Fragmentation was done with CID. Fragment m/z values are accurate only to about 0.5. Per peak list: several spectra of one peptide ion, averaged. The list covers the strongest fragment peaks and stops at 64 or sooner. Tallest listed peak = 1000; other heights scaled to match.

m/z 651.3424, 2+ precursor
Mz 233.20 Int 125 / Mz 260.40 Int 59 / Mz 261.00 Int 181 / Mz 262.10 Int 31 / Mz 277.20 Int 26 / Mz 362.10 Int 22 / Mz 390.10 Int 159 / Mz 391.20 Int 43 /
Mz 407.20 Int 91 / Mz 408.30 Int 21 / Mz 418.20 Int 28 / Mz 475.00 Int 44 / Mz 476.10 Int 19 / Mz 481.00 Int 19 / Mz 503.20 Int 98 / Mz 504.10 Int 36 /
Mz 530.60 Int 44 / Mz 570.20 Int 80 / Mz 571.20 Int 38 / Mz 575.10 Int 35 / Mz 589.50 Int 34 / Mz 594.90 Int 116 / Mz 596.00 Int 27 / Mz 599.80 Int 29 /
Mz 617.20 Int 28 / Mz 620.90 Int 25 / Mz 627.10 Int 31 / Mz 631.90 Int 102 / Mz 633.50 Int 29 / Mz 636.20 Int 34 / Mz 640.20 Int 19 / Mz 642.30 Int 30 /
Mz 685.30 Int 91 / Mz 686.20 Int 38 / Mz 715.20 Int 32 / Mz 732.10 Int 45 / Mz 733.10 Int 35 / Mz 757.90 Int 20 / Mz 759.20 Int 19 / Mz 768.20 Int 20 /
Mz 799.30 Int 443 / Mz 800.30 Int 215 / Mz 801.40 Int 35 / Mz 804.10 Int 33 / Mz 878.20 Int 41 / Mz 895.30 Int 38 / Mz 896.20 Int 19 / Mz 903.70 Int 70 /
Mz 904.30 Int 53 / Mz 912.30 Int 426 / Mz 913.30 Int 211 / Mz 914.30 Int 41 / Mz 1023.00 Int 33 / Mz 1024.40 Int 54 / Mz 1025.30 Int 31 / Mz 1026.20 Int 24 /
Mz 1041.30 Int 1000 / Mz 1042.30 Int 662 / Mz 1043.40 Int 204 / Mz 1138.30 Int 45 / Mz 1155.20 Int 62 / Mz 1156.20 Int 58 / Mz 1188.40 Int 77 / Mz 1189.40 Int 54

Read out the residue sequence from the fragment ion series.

Precursor m/z = 651.3424, charge = 2+, neutral mass = 1300.670 Da.

Take water plus a proton (19.018) as the start and read the y series from the C-terminus:
y ion 407.20: +388.18 = a stretch of undetermined residues
y ion 570.20: +163.00 = Y
y ion 685.30: +115.10 = D
y ion 799.30: +114.00 = N
y ion 912.30: +113.00 = L/I
y ion 1041.30: +129.00 = E
y ion 1188.40: +147.10 = F
Going from the last y ion to the whole peptide (MH+): 113.28 = L/I

Reading the b ions from the N-terminus, with a proton (1.007) as the start:
b2 261.00: +259.99 = tentatively E + M, or F + L/I, or L/I + M(+15.99), or P + Y, order unknown
b3 390.10: +129.10 = E
b4 503.20: +113.10 = L/I
b5 617.20: +114.00 = N
b6 732.10: +114.90 = D

Partial sequence: LFELNDY(388.18 Da). Leu and Ile weigh the same, so both are written L.

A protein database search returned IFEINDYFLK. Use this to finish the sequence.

Gap 388.18 -> FLK (388.247)
Whole peptide: calculated 1300.670 Da, measured 1300.670.

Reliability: confident
Interpreted peaks: 407.20: y3, 570.20: y4, 685.30: y5, 799.30: y6, 912.30: y7, 1041.30: y8, 1188.40: y9, 594.90: y9(2+), 261.00: b2, 390.10: b3, 503.20: b4, 617.20: b5, 732.10: b6, 715.20: b6-NH3, 878.20: b7-NH3, 1138.30: b9-NH3, 233.20: a2, 362.10: a3, 642.30: precursor-H2O(2+), 391.20: b3 13C, 408.30: y3 13C, 504.10: b4 13C, 571.20: y4 13C, 686.20: y5 13C, 800.30: y6 13C, 913.30: y7 13C, 1189.40: y9 13C